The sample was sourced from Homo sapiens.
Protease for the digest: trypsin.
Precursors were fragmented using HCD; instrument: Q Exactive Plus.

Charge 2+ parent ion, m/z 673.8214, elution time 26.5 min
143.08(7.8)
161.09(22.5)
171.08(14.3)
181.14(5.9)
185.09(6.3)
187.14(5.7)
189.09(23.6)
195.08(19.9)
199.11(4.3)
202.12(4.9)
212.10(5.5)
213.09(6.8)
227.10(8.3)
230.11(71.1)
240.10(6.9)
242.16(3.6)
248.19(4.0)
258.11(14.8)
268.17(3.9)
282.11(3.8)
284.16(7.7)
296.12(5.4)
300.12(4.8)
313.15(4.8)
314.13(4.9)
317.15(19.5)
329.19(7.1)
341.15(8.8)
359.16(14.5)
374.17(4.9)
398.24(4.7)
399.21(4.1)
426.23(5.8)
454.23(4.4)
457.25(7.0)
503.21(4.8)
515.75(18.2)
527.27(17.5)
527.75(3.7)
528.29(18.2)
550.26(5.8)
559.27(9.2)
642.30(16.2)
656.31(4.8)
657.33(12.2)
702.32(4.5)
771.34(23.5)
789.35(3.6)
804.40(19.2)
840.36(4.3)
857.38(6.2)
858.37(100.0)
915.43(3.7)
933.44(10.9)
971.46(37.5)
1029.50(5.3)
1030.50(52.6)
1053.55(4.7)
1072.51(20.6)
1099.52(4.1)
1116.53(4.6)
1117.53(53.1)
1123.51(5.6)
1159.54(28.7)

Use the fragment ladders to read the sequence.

The precursor's neutral mass is 1345.628 Da, given m/z 673.8214 and charge 2+.

y series, reading in from the C-terminus, initial value water plus a proton (19.018):
y 242.16: +223.14 = an open gap
y 329.19: +87.03 = S
y 457.25: +128.06 = Q
y 528.29: +71.04 = A
y 657.33: +129.04 = E
y 804.40: +147.07 = F
y 933.44: +129.04 = E
y 1030.50: +97.06 = P
y 1117.53: +87.03 = S
What remains between the final y ion and the whole peptide (MH+)? 229.11 = perhaps Q + T (order unknown)

The b series is read from the N-terminus and starts from a proton (1.007):
b2 230.11: +229.10 = perhaps Q + T (order unknown)
b3 317.15: +87.04 = S

Together the steps give [229.10 Da]SPEFEAQS[223.14 Da], with each open stretch written as its mass.

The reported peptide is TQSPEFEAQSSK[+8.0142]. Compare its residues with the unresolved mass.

The gap of 229.10 is TQ, calculated 229.106.
The gap of 223.14 is SK[+8.0142], calculated 223.141.
Total: 1345.624 Da calculated, 1345.628 Da from the precursor.

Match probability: 99%
Labelled peaks: 202.12 [a(2)] | 212.10 [b(2)-H2O] | 213.09 [b(2)-NH3] | 230.11 [b(2)] | 242.16 [y(2)] | 300.12 [b(3)-NH3] | 313.15 [internal QSP] | 317.15 [b(3)] | 329.19 [y(3)] | 374.17 [internal PEF] | 457.25 [y(4)] | 503.21 [internal PEFE] | 515.75 [y(9)²⁺] | 528.29 [y(5)] | 550.26 [y(10)-H2O²⁺] | 559.27 [y(10)²⁺] | 657.33 [y(6)] | 804.40 [y(7)] | 915.43 [y(8)-H2O] | 933.44 [y(8)] | 1030.50 [y(9)] | 1099.52 [y(10)-H2O] | 1117.53 [y(10)]